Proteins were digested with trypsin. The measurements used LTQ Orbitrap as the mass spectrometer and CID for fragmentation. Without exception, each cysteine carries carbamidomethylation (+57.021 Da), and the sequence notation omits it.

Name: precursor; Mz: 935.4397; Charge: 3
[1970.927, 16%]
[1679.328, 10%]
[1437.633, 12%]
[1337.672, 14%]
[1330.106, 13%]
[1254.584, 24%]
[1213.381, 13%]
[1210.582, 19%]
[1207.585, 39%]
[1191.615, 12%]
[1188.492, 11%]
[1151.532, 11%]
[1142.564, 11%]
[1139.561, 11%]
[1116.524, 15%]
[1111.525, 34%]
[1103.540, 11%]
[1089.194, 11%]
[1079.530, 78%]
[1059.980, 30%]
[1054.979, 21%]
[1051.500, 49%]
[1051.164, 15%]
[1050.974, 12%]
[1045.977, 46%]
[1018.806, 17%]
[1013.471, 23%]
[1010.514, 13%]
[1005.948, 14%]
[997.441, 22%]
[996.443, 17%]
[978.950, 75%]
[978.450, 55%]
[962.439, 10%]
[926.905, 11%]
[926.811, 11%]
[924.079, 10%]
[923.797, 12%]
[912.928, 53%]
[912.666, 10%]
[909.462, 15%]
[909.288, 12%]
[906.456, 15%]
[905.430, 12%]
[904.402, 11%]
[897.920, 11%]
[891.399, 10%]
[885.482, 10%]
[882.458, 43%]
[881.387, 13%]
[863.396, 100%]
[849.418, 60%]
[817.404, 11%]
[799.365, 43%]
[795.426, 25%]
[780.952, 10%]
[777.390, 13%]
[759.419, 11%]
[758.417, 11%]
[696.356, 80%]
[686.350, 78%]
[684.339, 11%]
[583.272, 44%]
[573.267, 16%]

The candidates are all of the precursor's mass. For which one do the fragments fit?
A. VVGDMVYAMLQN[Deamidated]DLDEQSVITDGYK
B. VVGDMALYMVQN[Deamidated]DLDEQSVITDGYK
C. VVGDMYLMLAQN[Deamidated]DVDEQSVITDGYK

VVGDMALYMVQN[Deamidated]DLDEQSVITDGYK, choice B. How many b and y ions does each candidate match? 13 for A, 20 for B and 7 for C.

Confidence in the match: probable
Fragment matches:
- y5, 583.272
- y6 +I, 696.356
- y7 +V, 795.426
- y8 +S, 882.458
- y9 +Q, 1010.514
- y10 +E, 1139.561
- y11 +D, 1254.584
- y12^2 +L, 684.339
- y14^2 +N[Deamidated]D, 799.365
- y15^2 +Q, 863.396
- y16^2 +V, 912.928
- y17^2 +M, 978.450
- y18^2 +Y, 1059.980
- y19^2 +L, 1116.524
- b6, 573.267
- b7 +L, 686.350
- b8 +Y, 849.418
- b10 +MV, 1079.530
- b11 +Q, 1207.585
- b13 +N[Deamidated]D, 1437.633
- y18-H2O^2, 1050.974
- b9-H2O, 962.439
- y17^2+i, 978.950